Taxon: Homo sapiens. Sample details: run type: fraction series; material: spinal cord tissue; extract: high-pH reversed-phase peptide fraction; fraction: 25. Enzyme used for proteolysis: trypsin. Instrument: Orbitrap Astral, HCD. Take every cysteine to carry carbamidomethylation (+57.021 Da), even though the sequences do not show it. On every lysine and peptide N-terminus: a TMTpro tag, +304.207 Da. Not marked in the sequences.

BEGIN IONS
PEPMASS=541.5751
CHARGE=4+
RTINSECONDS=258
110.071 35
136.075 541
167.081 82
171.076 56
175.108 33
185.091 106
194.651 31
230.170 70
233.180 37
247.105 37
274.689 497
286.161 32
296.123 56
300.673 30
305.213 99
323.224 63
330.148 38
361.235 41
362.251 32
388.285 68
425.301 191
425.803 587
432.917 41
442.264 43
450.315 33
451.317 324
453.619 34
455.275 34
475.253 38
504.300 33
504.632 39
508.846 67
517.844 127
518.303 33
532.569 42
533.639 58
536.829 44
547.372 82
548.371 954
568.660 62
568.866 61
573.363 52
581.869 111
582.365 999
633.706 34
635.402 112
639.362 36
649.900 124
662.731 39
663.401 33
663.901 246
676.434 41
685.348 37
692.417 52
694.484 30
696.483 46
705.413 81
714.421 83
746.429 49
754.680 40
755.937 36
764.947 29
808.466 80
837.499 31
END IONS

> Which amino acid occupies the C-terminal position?
Lysine (K)

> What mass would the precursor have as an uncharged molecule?
2162.271 Da [(m/z − 1.00728) × 4].

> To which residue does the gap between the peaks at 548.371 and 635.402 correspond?
Here the gap is 87.031, a match for serine (S) with its residue mass of 87.032.

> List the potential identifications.
LKPSEYTTSPK (almost certain)

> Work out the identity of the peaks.
  136.075 immonium Y
  167.081 internal PS-18
  185.091 internal PS
  274.689 y2^2
  305.213 intact tag
  425.803 b2^2
  451.317 y1
  517.844 b4^2
  548.371 y2
  573.363 b5-18^2
  582.365 b5^2
  635.402 y3
  663.901 b6^2
  705.413 b7-18^2
  714.421 b7^2
  746.429 internal KPSE
  755.937 b8-18^2
  764.947 b8^2
  808.466 b9^2
  837.499 y5

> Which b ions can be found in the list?
b2, b4, b5, b6, b7, b8 and b9.